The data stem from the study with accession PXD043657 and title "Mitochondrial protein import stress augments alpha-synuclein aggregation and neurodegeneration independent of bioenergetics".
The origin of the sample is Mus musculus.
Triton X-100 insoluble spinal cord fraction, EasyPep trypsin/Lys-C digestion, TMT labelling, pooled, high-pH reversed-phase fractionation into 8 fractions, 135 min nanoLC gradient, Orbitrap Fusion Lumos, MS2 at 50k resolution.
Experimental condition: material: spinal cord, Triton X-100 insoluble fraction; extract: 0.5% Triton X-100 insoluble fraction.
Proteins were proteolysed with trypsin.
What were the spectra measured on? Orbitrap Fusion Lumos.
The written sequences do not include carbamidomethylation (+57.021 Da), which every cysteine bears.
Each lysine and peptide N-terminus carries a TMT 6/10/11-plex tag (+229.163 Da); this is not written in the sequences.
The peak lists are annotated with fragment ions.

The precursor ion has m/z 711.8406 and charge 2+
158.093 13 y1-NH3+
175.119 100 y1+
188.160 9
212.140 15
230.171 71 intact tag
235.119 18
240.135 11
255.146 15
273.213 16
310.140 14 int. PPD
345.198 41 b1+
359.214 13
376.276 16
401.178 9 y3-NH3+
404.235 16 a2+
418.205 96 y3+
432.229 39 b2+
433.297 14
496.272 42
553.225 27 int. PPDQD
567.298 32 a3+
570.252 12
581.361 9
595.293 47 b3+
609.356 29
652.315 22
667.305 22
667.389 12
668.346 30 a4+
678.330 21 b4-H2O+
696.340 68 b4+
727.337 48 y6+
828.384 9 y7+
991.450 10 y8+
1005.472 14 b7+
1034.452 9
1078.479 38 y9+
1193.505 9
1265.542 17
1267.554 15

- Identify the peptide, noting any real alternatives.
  {"DSYTPPDQDR": "very strong"}

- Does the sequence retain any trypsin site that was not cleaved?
  None present.

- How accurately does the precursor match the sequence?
  Expected m/z 711.8386; deviation +2.9 ppm.

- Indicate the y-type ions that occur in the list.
  y1, y3, y6, y7, y8 and y9.